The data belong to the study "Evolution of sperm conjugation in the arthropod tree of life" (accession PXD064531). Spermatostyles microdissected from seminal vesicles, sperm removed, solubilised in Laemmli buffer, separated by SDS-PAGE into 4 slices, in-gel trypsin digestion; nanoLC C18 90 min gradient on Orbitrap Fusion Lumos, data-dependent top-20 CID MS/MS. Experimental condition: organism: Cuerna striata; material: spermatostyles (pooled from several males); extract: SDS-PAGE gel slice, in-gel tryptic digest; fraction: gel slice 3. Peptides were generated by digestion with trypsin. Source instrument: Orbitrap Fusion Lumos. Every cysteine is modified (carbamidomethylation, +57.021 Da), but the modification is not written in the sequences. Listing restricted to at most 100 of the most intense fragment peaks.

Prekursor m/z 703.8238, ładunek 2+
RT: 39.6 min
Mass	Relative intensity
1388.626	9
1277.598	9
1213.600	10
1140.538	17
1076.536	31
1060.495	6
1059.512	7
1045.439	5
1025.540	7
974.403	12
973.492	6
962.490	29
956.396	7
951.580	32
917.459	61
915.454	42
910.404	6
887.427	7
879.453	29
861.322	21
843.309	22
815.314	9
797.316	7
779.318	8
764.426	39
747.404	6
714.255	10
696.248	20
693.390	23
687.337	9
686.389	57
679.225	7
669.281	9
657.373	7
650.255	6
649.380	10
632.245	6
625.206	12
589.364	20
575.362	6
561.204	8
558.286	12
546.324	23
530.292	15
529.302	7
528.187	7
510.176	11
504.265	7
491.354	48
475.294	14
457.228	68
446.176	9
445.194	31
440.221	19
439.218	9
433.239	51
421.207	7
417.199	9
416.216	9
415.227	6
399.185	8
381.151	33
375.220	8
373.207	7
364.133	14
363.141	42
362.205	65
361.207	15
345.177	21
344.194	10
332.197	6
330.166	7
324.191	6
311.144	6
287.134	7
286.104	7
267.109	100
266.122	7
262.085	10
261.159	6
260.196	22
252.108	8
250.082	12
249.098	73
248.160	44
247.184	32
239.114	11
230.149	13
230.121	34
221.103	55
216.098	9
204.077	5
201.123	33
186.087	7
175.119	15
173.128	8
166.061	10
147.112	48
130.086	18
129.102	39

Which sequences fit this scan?
EHNM[Oxidation]N[Deamidated]AFLANTK [firm, 99%]

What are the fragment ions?
y1: 147.11
y2: 248.16
y3: 362.21
y4: 433.24
y5: 546.32
y6: 693.39
y7: 764.43
y8: 879.45
y10: 1140.54
y11: 1277.60
b2: 267.11
b3: 381.15
b4: 528.19
b6: 714.26
b7: 861.32
b8: 974.40
b9: 1045.44
y1-H2O: 129.10
y1-NH3: 130.09
y2-H2O: 230.15
y3-H2O: 344.19
y3-NH3: 345.18
y4-H2O: 415.23
y4-NH3: 416.22
y5-NH3: 529.30
y7-NH3: 747.40
y9-CH4SO: 962.49
y10-CH4SO: 1076.54
y11-CH4SO: 1213.60
b2-H2O: 249.10
b3-H2O: 363.14
b4-H2O: 510.18
b5-H2O: 625.21
b6-CH4SO: 650.26
b6-H2O: 696.25
b7-CH4SO: 797.32
b7-H2O: 843.31
b8-CH4SO: 910.40
b8-H2O: 956.40
a2: 239.11
int. AN: 186.09
int. NT: 216.10
int. HN: 252.11
int. FL: 261.16
int. NM[Oxidation]: 262.09
int. ANT: 287.13
int. AFL: 332.20

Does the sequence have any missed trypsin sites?
There are none.

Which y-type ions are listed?
y1, y2, y3, y4, y5, y6, y7, y8, y10 and y11.